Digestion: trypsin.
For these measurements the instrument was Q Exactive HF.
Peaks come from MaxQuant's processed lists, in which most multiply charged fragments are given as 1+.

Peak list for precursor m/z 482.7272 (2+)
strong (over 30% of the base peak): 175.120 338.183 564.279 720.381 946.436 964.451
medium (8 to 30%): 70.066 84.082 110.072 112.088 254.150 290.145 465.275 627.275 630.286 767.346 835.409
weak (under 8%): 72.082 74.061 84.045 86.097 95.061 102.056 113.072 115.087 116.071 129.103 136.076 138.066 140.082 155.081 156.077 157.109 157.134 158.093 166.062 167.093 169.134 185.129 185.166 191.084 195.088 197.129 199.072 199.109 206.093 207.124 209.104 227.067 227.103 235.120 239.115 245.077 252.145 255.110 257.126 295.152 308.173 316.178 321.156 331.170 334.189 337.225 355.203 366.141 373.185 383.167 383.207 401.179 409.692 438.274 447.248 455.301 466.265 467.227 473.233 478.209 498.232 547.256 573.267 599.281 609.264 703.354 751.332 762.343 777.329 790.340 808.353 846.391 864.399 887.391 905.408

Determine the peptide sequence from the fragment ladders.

The precursor, m/z 482.7272 with charge state 2+, has neutral mass 963.440 Da.

y ions read from the C-terminal end; the starting point is water plus a proton (19.018):
y1 175.120: +156.102 = R
y2 338.183: +163.063 = Y
y3 467.227: +129.044 = E
y4 564.279: +97.052 = P
y5 720.381: +156.102 = R
y6 835.409: +115.028 = D
Gap from the last y ion to MH+: 129.04 = E

Series: b; read from: N-terminus; start: a proton (1.007):
b2 245.077: +244.070 = a mass that would fit D + E, or M(+15.99) + P
b3 401.179: +156.102 = R
b4 498.232: +97.053 = P
b5 627.275: +129.043 = E
b6 790.340: +163.065 = Y
Between the last b ion and the whole peptide (MH+ - H2O): 156.10 = R

The matching peptide is EDRPEYR; 963.441 Da is its calculated mass.

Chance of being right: 99%
Interpreted peaks: 70.066 imm. P, 84.045 imm. E-H2O, 102.056 a1, 112.088 imm. R-NH3, 136.076 imm. Y, 157.109 y1-H2O, 158.093 y1-NH3, 175.120 y1, 227.067 b2-H2O, 245.077 b2, 321.156 y2-NH3, 338.183 y2, 373.185 a3, 383.167 b3-H2O, 383.207 internal RPE, 401.179 b3, 409.692 y6-NH3(2+), 467.227 y3, 498.232 b4, 547.256 y4-NH3, 564.279 y4, 599.281 a5, 609.264 b5-H2O, 627.275 b5, 703.354 y5-NH3, 720.381 y5, 762.343 a6, 790.340 b6, 835.409 y6, 964.451 precursor